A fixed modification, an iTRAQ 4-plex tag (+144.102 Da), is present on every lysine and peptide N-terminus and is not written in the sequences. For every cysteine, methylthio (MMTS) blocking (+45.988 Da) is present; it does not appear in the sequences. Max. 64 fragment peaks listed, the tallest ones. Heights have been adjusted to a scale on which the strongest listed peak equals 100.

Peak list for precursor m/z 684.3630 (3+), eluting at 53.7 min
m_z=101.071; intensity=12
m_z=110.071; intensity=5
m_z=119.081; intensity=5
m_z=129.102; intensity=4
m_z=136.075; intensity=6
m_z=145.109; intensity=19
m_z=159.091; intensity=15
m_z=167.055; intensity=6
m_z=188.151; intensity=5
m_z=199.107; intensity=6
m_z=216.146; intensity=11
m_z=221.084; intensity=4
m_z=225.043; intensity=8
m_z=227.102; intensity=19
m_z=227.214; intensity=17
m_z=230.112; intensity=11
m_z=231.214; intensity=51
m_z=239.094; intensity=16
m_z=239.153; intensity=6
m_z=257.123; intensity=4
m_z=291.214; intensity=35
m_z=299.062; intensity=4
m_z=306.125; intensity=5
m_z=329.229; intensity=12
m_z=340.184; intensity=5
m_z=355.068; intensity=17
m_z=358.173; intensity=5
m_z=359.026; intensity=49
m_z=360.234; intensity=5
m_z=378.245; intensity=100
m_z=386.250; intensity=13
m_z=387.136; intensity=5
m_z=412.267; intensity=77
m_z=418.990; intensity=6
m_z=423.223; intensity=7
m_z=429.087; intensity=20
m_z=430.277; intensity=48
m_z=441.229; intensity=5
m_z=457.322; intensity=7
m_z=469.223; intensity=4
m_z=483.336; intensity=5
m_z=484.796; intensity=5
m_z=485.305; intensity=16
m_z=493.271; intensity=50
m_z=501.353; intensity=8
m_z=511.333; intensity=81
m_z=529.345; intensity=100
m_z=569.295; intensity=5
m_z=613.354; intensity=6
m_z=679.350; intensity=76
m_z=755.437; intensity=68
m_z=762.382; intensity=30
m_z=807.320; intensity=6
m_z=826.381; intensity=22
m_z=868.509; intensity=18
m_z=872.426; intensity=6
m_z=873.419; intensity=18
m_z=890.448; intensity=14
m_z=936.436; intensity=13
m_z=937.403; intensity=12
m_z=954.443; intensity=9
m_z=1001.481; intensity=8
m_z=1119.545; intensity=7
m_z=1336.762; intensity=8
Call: ALTVPELTQQM[Oxidation]WDSK 99%
Modifications: oxidation on M11
Monoisotopic mass: 2050.0649 Da
Intensity explained: 70%
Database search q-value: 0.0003
Stretches of unproven order: P5-E6, L7-Q9
Identified fragments:
378.245: y2
529.345: b4
511.333: b4-H2O
412.267: b3-H2O
679.350: y4
755.437: b6
493.271: y3
430.277: b3
291.214: y1
762.382: y5-CH4SO
826.381: y5
227.102: internal-PE
145.109: tag ion
159.091: imm W
890.448: y6-CH4SO
936.436: y6-H2O
329.229: b2
101.071: imm Q
230.112: internal-TQ
216.146: b1
954.443: y6
501.353: a4
1119.545: y8-CH4SO
199.107: internal-PE-CO
358.173: internal-TQQ
441.229: internal-PELT
569.295: internal-PELTQ
340.184: internal-PEL
188.151: a1
360.234: y2-H2O
257.123: internal-QQ

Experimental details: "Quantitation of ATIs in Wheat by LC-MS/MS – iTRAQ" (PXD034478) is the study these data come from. The study covers Triticum aestivum and Triticum turgidum subsp. durum. Recorded for this sample: material: wholemeal flour (grain); extract: total extractable protein (50% 1-propanol, Tris-HCl, DTT), tryptic peptides; itraq mix: control cultivar (114, 116) and ATI-silenced line (115, 117). Digestion of the proteins employed trypsin. The mass spectrometer was Q Exactive HF.